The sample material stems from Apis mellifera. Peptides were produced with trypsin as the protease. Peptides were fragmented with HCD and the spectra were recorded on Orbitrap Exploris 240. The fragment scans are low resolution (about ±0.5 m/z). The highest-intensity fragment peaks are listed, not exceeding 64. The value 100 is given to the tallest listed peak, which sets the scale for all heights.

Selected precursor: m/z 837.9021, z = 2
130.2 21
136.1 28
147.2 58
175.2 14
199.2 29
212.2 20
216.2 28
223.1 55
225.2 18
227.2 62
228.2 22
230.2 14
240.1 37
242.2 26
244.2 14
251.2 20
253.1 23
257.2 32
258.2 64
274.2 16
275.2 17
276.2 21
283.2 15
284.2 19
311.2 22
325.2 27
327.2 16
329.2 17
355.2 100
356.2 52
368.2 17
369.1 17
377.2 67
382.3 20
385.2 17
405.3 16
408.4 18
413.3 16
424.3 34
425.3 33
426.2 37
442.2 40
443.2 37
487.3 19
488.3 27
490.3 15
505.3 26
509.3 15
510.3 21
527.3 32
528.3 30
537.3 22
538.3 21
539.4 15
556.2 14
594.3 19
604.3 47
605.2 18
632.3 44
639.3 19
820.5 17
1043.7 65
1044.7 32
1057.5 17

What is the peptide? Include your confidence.
SYEDHPINTIQTEK (high)

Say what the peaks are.
imm Y 136.1
y1 147.2
a2 223.1
b2 251.2
y2 276.2
y3 377.2
y4-H2O 487.3
y4-NH3 488.3
y4 505.3
a5 604.3
b5 632.3
y9 1043.7
y9 isotope 1044.7
b9 1057.5

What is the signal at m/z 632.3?
The ion at m/z 632.3 is b5, corresponding to the first 5 residues (SYEDH), charge 1+.